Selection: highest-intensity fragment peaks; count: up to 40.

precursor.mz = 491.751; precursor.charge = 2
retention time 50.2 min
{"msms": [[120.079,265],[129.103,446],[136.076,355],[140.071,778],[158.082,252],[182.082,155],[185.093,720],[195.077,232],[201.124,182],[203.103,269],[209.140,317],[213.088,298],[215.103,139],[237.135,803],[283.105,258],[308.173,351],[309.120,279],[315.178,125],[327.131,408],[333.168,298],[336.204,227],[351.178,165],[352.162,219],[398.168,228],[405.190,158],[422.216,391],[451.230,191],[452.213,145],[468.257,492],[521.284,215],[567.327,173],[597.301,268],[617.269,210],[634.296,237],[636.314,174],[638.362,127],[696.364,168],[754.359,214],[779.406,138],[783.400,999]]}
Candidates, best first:
  ETNAVHVNV (good, 90%)
Molecular formula: C41H67N13O15
Calculated mass: 981.4880 Da
Matched intensity: 31%
Bond coverage: 3 of 8
Protein: Bridge-like lipid transfer protein family member 1 (BLTP1, Q2LD37)
Residues: 404-412
Organism: Homo sapiens
Measured neutral mass: 981.487 Da
Interpreted peaks: a2 (203.103), b2-18 (213.088), y2-17 (215.103), internal-AVH (308.173), b3-18 (327.131), internal-VHV (336.204), internal-HVN (351.178), b4-18 (398.168), internal-NAVH (422.216), y4-17 (451.230), y4 (468.257), y5 (567.327), b6-18 (634.296), y6 (638.362)

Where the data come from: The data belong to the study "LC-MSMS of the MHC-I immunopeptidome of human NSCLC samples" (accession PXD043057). Taxon: Homo sapiens. Sample details: material: lung tumor tissue; clinical group: non-small cell lung carcinoma; extract: MHC class I immunoprecipitation (W6/32), eluted peptides. Digestion enzyme: none used. Acquisition was done on orbitrap.